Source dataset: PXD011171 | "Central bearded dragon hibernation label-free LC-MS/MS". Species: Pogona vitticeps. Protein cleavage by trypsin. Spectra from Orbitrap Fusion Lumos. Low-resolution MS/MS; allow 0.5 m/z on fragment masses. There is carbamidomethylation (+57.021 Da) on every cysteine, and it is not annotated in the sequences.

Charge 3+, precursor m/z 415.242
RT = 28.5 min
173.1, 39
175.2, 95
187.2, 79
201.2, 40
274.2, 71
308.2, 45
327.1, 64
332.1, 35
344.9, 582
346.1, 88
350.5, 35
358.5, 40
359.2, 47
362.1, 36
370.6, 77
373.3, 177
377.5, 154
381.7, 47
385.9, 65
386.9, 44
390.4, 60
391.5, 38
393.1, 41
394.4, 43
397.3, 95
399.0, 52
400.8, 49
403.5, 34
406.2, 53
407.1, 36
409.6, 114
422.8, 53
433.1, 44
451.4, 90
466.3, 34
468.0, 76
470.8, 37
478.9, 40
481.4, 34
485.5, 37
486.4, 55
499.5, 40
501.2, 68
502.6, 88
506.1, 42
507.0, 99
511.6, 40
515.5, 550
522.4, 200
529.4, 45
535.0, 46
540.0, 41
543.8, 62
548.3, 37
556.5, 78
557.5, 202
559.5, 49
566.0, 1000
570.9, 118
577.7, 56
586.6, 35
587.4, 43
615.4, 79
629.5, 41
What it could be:
1. LTKRNEEVVR - high
Modifications: none; Theoretical neutral mass: 1242.7044 Da; Share of listed intensity explained: 37%; Precursor neutral mass: 1242.704 Da; Residues the ladder does not order: N5-E6, E7-V8
Peak annotations:
y1 175.2
y2 274.2
y4 502.6
y7(2+) 451.4
y8(2+) 515.5
y9(2+) 566.0
b4 499.5
y3 or y6(2+) 373.3
parent-H2O(3+) 409.6